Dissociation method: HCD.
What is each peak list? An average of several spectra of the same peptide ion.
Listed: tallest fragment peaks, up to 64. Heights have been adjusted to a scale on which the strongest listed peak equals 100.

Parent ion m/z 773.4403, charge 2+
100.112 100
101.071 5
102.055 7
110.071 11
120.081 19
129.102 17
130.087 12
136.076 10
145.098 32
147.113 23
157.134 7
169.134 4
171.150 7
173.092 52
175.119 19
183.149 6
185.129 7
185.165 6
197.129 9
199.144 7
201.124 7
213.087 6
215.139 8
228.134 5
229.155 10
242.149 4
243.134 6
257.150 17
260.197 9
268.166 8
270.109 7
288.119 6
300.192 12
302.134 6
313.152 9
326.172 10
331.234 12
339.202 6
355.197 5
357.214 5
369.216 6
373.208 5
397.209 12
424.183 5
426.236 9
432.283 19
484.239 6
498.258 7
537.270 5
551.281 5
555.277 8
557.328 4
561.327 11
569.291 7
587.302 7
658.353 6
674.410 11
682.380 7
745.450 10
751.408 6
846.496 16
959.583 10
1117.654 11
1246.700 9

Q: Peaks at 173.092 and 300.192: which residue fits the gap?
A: The gap is 127.100, which matches leucine or isoleucine (L/I) with methylation, residue mass 127.100.

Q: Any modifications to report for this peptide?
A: Yes. Present: methylation on I3.

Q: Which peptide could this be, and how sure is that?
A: TAI[+14.0157]ESALTALETALK - 0.99

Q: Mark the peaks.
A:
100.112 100 ?
101.071 5 ?
102.055 7 imm(E)
110.071 11 ?
120.081 19 ?
129.102 17 y1-H2O
130.087 12 y1-NH3
136.076 10 ?
145.098 32 a2
147.113 23 y1
157.134 7 ?
169.134 4 ?
171.150 7 ?
173.092 52 b2
175.119 19 ?
183.149 6 ?
185.129 7 ?
185.165 6 ?
197.129 9 ?
199.144 7 ?
201.124 7 ?
213.087 6 ?
215.139 8 ?
228.134 5 ?
229.155 10 ?
242.149 4 ?
243.134 6 ?
257.150 17 ?
260.197 9 y2
268.166 8 ?
270.109 7 internal ESA-H2O
288.119 6 internal ESA
300.192 12 b3
302.134 6 internal ETA
313.152 9 ?
326.172 10 ?
331.234 12 y3
339.202 6 ?
355.197 5 ?
357.214 5 internal ALTA
369.216 6 ?
373.208 5 internal SALT
397.209 12 ?
424.183 5 ?
426.236 9 ?
432.283 19 y4
484.239 6 ?
498.258 7 b5-H2O
537.270 5 ?
551.281 5 ?
555.277 8 ?
557.328 4 ?
561.327 11 y5
569.291 7 b6-H2O
587.302 7 b6
658.353 6 ?
674.410 11 y6
682.380 7 b7-H2O
745.450 10 y7
751.408 6 ?
846.496 16 y8
959.583 10 y9
1117.654 11 y11
1246.700 9 y12